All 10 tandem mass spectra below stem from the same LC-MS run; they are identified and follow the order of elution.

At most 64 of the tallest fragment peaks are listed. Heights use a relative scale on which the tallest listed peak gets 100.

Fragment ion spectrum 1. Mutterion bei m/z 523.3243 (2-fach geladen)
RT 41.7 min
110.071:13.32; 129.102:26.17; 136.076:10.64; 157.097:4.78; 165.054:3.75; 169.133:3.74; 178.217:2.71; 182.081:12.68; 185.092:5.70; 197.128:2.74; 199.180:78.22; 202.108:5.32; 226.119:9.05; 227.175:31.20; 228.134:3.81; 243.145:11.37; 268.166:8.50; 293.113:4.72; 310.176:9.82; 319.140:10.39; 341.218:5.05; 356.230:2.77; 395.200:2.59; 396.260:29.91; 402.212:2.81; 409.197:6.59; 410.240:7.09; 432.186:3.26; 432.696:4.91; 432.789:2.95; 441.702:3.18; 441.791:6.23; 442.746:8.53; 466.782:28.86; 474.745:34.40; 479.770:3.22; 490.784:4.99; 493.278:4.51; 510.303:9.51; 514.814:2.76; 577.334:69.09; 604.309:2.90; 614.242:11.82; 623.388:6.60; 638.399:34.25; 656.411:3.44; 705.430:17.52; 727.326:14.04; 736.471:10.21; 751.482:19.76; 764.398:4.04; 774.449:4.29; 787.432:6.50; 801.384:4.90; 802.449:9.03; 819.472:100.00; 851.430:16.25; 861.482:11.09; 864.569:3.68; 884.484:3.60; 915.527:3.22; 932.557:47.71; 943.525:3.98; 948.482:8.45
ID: ILNKPGLKY
Conf.: very likely, 85%
Lower-ranked matches: LLNKPGLKY, long shot, 15%
The sequence fits with Ile and with Leu.
Calculated mass: 1044.6332 Da; Residues the ladder does not order: P5-G6
Fragment ions for the first candidate:
819.47  y7+
199.18  a2+
577.33  y5+
932.56  y8+
227.18  b2+
396.26  KPGL internal
466.78  y8++
705.43  y6+
182.08  y1+
243.15  NK internal
136.08  imm Y
736.47  b7+
310.18  y2+
802.45  y7-NH3+
268.17  PGL internal
410.24  y7++
623.39  b6+
341.22  b3+
228.13  LN internal
864.57  b8+
915.53  y8-NH3+
432.79  b8++
356.23  LNK internal
514.81  parent-NH3++

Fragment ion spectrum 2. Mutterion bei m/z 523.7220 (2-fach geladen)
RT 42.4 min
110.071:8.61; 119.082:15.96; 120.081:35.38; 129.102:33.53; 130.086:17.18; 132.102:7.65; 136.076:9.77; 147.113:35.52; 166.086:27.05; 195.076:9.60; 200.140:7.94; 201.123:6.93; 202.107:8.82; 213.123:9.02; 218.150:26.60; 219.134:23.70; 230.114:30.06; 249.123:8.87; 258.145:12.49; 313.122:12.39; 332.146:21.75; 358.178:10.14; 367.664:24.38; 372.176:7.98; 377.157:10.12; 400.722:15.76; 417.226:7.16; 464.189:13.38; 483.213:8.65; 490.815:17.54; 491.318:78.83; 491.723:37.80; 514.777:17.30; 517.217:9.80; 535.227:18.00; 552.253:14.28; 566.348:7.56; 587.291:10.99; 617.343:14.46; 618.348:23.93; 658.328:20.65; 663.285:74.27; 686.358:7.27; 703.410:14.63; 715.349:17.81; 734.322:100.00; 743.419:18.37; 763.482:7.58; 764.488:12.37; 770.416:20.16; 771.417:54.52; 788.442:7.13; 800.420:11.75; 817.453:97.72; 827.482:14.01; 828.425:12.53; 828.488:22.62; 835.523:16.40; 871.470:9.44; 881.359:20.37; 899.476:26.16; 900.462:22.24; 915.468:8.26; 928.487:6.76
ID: (-17.03)-QQHSAQAM(+15.99)F
Conf.: near certain, 99%
Calculated mass: 1045.4287 Da; Residues the ladder does not order: Q1-H3
Fragment ions:
734.32  b7+
663.29  b6+
491.72  parent-CH4SO++
120.08  imm F
166.09  y1+
367.66  b7++
332.15  b6++
881.36  b8+
535.23  b5+
464.19  b4+
313.12  y2+
377.16  b3+
517.22  b5-H2O+
249.12  y2-CH4SO+
110.07  imm H

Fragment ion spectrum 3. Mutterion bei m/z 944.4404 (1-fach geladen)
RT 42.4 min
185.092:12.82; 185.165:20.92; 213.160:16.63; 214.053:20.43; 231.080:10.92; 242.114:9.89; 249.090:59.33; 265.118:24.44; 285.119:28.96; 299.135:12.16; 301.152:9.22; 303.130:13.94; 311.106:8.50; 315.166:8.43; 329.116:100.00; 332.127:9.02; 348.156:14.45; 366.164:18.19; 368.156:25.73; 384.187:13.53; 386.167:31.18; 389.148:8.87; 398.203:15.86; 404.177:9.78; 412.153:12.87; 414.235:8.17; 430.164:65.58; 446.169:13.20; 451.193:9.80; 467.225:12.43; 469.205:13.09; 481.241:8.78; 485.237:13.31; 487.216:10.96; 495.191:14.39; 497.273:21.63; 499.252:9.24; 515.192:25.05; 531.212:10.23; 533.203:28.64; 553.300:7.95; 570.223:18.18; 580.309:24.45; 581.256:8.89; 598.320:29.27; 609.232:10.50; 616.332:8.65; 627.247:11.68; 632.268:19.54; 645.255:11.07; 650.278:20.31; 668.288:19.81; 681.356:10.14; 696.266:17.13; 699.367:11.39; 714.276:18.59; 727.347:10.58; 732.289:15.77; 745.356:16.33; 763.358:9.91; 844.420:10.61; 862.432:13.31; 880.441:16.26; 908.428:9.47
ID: VLSGGTTM(+15.99)Y
Conf.: near certain, 99%
Calculated mass: 943.4321 Da; Residues the ladder does not order: V1-L2
Fragment ions:
329.12  y2+
430.16  y3+
598.32  b7-H2O+
265.12  y2-CH4SO+
497.27  b6-H2O+
185.17  a2+
668.29  y7-CH4SO+
714.28  y7-H2O+
366.16  y3-CH4SO+
570.22  y5-H2O+
213.16  b2+
745.36  b8-H2O+
880.44  parent-CH4SO+
732.29  y7+
303.13  SGGT internal
412.15  y3-H2O+
627.25  y6-H2O+
699.37  b8-CH4SO+
645.26  y6+
531.21  y4+
763.36  b8+
581.26  y6-CH4SO+
616.33  b7+
311.11  y2-H2O+
315.17  LSGG internal
414.24  b5+

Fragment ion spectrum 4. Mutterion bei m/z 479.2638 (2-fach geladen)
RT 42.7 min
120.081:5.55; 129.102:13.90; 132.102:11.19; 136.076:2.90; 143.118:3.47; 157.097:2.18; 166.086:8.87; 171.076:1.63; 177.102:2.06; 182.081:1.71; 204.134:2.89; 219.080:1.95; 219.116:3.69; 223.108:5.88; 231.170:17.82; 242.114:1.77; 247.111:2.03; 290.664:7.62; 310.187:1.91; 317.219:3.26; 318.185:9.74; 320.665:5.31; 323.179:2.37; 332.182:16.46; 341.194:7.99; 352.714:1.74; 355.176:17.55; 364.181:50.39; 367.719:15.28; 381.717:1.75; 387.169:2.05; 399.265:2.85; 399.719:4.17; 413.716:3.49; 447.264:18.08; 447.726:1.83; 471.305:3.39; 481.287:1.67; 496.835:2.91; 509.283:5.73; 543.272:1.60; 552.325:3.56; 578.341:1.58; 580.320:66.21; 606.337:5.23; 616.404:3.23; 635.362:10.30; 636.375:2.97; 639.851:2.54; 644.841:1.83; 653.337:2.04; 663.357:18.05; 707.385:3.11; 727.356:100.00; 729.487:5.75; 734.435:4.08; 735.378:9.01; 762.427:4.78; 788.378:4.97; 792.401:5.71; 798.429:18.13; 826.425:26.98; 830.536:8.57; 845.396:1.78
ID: SPRPAAM(+15.99)VL
Conf.: near certain, 99%
Calculated mass: 956.5113 Da; Residues the ladder does not order: S1-R3, P4-A5
Fragment ions:
727.36  b7+
580.32  b6+
364.18  b7++
826.43  b8+
798.43  a8+
447.26  parent-CH4SO++
663.36  b7-CH4SO+
231.17  y2+
355.18  b7-H2O++
132.10  y1+
341.19  b3+
290.66  b6++
509.28  b5+
762.43  b8-CH4SO+
219.12  M(+15.99)V-CO internal
552.33  a6+
413.72  b8++
323.18  b3-H2O+
157.10  a2+
387.17  PAAM(+15.99) internal
247.11  M(+15.99)V internal
219.08  AM(+15.99) internal
481.29  a5+

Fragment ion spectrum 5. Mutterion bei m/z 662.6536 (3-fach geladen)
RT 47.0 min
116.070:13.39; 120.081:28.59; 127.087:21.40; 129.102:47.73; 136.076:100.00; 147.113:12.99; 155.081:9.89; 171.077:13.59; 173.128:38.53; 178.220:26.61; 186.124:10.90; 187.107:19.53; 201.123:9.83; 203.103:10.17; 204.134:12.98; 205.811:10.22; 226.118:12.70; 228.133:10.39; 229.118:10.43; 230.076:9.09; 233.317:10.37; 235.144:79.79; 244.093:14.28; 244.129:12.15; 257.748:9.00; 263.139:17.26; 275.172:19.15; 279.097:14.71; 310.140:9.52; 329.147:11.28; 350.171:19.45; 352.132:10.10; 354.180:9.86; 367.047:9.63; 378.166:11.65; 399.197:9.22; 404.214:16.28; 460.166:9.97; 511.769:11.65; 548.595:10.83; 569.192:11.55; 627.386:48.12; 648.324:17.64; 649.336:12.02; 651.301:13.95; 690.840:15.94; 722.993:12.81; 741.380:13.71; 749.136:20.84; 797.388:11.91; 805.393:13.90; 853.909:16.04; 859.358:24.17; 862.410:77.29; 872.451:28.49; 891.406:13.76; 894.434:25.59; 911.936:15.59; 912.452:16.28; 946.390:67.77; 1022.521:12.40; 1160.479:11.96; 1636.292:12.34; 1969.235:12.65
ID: YVDQTDLEKYNNVEAGK
Conf.: near certain, 99%
Calculated mass: 1984.9378 Da; Residues the ladder does not order: Q4-E8, Y10-V13
Fragment ions:
136.08  imm Y
235.14  a2+
862.41  y15++
129.10  y1-H2O+
894.43  y8+
187.11  y2-NH3+
350.17  a3+
275.17  y3+
263.14  b2+
404.21  y4+
911.94  y16++
147.11  y1+
204.13  y2+
1022.52  y9+
378.17  b3+
511.77  y9++
186.12  y2-H2O+
460.17  DQTD internal

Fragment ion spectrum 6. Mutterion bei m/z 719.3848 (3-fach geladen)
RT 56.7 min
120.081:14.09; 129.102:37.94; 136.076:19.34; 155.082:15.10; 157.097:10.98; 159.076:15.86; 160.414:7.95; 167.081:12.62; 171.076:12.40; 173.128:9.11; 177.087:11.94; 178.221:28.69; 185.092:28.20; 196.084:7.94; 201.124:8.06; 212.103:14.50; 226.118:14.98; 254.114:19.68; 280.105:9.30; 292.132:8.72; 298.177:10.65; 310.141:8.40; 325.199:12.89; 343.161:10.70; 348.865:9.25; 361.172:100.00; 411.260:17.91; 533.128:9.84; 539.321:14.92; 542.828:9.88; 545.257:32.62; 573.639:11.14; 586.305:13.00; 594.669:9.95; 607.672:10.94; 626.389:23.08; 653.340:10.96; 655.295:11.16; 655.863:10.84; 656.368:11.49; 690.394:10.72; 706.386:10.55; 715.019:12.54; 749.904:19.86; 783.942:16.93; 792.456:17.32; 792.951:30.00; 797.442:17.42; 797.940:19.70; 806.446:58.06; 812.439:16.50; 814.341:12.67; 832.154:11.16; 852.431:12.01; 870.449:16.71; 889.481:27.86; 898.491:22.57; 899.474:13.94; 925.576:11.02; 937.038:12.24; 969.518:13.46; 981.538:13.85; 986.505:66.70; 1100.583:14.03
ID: APRPFGSVSSPKVTSIPSPSSA
Conf.: very likely, 90%
Calculated mass: 2155.1273 Da; Residues the ladder does not order: A1-R3, P4-V8, P11-V13, P17-S18, P19-S20, S21-A22
Fragment ions:
361.17  y4+
986.51  b10+
806.45  b16++
545.26  y6+
185.09  SP internal
889.48  b18-H2O++
626.39  PKVTSI internal
898.49  b18++
749.90  b15++
797.94  b16-NH3++
797.44  b16-H2O++
812.44  b8+
159.08  y2-H2O+
120.08  imm F
899.47  b9+
325.20  b3+
167.08  SP-H2O internal
177.09  y2+
656.37  b13++ iso1
157.10  SP-CO internal
655.86  b13++
343.16  y4-H2O+
298.18  SIP internal
706.39  b14++
173.13  VT-CO internal
201.12  VT internal

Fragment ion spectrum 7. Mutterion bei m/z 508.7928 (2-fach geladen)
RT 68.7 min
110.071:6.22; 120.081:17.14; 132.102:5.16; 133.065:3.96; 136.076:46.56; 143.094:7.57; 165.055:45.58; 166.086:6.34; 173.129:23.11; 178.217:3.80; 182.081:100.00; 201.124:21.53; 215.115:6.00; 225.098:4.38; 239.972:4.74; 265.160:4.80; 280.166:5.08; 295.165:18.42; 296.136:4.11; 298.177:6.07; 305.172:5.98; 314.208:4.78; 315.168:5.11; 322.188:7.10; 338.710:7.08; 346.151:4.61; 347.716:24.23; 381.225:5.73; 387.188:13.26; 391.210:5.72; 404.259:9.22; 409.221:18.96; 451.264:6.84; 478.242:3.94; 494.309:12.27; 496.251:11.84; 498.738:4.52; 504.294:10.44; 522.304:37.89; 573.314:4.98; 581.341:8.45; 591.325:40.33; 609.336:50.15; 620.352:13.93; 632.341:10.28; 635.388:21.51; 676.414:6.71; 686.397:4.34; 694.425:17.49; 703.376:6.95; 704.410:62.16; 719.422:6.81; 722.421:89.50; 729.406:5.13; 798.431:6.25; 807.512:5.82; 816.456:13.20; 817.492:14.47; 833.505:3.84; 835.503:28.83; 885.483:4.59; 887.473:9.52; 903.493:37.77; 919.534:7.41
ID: ISIAHSLLY
Conf.: near certain, 99%
Calculated mass: 1015.5702 Da; Residues the ladder does not order: none
Fragment ions:
182.08  y1+
722.42  b7+
704.41  b7-H2O+
609.34  b6+
136.08  imm Y
591.33  b6-H2O+
522.30  b5+
903.49  y8+
835.50  b8+
173.13  a2+
201.12  b2+
409.22  SIAH internal
295.17  y2+
694.43  a7+
817.49  b8-H2O+
816.46  y7+
494.31  a5+
504.29  b5-H2O+
632.34  y5+
581.34  a6+
322.19  IAH internal
703.38  y6+
451.26  HSLL internal
110.07  imm H
305.17  b6++
807.51  a8+
314.21  b3+
885.48  y8-H2O+
225.10  HS internal
296.14  AHS internal

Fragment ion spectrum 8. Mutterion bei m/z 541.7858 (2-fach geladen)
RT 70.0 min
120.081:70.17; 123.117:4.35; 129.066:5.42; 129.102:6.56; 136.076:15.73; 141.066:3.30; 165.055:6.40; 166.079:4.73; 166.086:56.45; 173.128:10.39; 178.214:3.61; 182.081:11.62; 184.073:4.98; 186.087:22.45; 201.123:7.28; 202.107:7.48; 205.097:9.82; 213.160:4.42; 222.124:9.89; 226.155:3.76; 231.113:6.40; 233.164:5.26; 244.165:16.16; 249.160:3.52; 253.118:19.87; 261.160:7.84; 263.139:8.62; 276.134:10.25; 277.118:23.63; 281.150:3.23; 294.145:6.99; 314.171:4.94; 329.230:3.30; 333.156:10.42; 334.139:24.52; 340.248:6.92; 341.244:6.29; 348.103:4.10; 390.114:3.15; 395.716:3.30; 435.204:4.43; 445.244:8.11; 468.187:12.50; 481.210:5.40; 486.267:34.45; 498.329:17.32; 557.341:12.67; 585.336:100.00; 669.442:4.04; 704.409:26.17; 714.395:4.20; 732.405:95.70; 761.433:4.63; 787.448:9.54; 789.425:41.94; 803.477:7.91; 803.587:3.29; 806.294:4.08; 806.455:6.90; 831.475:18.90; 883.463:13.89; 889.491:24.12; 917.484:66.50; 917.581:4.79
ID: RSIEVFGQF
Conf.: near certain, 99%
Calculated mass: 1081.5556 Da; Residues the ladder does not order: R1-E4
Fragment ions:
585.34  b5+
732.41  b6+
120.08  imm F
917.48  b8+
166.09  y1+
789.43  b7+
486.27  b4+
704.41  a6+
334.14  y3-NH3+
889.49  a8+
277.12  y2-NH3+
186.09  GQ internal
557.34  a5+
333.16  y3-H2O+
173.13  SI-CO internal
276.13  y2-H2O+
205.10  FG internal
201.12  SI internal
294.15  y2+
481.21  y4-NH3+
761.43  a7+
714.40  b6-H2O+
329.23  a3+

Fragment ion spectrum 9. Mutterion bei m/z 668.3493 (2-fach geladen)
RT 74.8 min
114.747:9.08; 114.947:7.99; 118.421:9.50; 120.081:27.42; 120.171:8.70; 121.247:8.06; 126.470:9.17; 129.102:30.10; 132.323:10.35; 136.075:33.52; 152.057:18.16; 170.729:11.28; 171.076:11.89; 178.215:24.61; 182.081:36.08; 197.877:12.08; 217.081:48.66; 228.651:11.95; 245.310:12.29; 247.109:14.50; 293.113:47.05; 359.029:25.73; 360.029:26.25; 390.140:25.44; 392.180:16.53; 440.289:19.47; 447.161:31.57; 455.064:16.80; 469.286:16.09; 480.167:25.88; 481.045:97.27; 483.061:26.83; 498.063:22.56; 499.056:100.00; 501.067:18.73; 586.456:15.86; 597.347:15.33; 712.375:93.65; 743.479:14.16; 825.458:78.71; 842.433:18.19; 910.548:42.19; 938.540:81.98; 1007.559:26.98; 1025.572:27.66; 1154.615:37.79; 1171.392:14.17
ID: RQALQDLLSEY
Conf.: near certain, 99%
Calculated mass: 1334.6830 Da; Residues the ladder does not order: R1-L4
Fragment ions:
712.38  b6+
938.54  b8+
825.46  b7+
293.11  y2-H2O+
910.55  a8+
1154.62  b10+
182.08  y1+
136.08  imm Y
1025.57  b9+
1007.56  b9-H2O+
469.29  b4+
597.35  b5+

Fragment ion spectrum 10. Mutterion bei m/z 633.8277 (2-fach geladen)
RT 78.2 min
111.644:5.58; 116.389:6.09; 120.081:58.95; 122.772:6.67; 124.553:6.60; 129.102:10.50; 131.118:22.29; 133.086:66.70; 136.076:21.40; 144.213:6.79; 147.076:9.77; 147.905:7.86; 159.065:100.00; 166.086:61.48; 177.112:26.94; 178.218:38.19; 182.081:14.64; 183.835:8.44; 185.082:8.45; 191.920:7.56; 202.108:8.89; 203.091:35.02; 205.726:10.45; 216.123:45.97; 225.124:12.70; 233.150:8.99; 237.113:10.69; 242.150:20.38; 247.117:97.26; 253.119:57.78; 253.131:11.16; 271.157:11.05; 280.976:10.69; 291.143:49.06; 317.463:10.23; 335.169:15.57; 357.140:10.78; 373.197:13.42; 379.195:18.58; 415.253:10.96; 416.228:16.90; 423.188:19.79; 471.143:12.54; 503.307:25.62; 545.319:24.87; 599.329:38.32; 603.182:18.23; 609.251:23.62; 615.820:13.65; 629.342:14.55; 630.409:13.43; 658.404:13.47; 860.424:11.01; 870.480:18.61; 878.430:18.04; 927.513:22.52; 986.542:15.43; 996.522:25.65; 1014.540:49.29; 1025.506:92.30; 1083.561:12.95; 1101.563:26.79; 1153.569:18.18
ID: IQFRLPDGSSF
Conf.: near certain, 99%
Calculated mass: 1265.6404 Da; Residues the ladder does not order: P6-D7
Fragment ions:
1025.51  y9+
166.09  y1+
120.08  imm F
253.12  y2+
1014.54  b9+
1101.56  b10+
996.52  b9-H2O+
545.32  b4+
609.25  y6+
927.51  b8+
242.15  b2+
870.48  b7+
1153.57  y10+
878.43  y8+
986.54  a9+
658.40  b5+
630.41  a5+
1083.56  b10-H2O+
225.12  b2-NH3+
860.42  y8-H2O+
357.14  PDGS internal

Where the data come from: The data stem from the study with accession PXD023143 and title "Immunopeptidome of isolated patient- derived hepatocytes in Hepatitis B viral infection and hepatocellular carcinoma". Sample source (organism): Homo sapiens. Sample conditions: extract: HLA-I bound peptides (immunoprecipitation). These peptides were analyzed without prior protease digestion. MS/MS on Orbitrap Fusion Lumos, fragmentation by HCD.